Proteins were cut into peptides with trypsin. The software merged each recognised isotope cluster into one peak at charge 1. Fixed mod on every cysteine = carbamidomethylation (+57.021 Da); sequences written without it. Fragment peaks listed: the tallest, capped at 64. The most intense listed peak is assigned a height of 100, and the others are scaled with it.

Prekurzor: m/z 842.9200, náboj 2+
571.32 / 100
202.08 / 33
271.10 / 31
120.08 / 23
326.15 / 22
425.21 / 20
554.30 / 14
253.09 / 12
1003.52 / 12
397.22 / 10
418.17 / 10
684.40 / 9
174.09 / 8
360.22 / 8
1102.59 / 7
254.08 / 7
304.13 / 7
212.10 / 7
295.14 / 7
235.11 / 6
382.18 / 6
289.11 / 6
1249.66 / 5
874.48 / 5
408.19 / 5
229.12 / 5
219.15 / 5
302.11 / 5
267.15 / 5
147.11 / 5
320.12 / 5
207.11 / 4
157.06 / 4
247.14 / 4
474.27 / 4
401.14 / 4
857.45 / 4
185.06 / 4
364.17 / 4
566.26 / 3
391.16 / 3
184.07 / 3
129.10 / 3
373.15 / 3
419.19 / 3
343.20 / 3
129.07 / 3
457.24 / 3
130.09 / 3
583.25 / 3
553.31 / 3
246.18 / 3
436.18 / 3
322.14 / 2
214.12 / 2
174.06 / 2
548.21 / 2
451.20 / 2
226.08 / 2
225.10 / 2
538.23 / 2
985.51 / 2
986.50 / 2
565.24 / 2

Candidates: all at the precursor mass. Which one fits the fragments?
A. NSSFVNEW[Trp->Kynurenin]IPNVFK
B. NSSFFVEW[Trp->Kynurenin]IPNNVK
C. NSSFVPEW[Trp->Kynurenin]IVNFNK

NSSFFVEW[Trp->Kynurenin]IPNNVK, option B. Matched b and y ions stand at 5 for A, 14 for B and 5 for C.

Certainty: fairly high, 90%
Ions assigned:
120.08,Imm-F
129.10,y1-18
130.09,y1-17
147.11,y1
174.09,a2
184.07,b2-18
185.06,b2-17
202.08,b2
207.11,internal SF-28
212.10,internal PN
214.12,internal NV
219.15,internal FV-28
229.12,internal VE
235.11,internal SF
246.18,y2
247.14,internal FV
267.15,internal FF-28
271.10,b3-18
289.11,b3
295.14,internal FF
302.11,internal EW[Trp->Kynurenin]-18
304.13,internal SSF-18
320.12,internal EW[Trp->Kynurenin]
322.14,internal SSF
326.15,internal PNN
343.20,y3-17
360.22,y3
364.17,internal SFF-18
382.18,internal SFF
408.19,a4
418.17,b4-18
419.19,internal VEW[Trp->Kynurenin]
425.21,internal PNNV
436.18,b4
457.24,y4-17
474.27,y4
554.30,y5-17
565.24,b5-18
566.26,internal FVEW[Trp->Kynurenin]
571.32,y5
583.25,b5
684.40,y6
857.45,y7-17
874.48,y7
985.51,y8-18
986.50,y8-17
1003.52,y8
1102.59,y9
1249.66,y10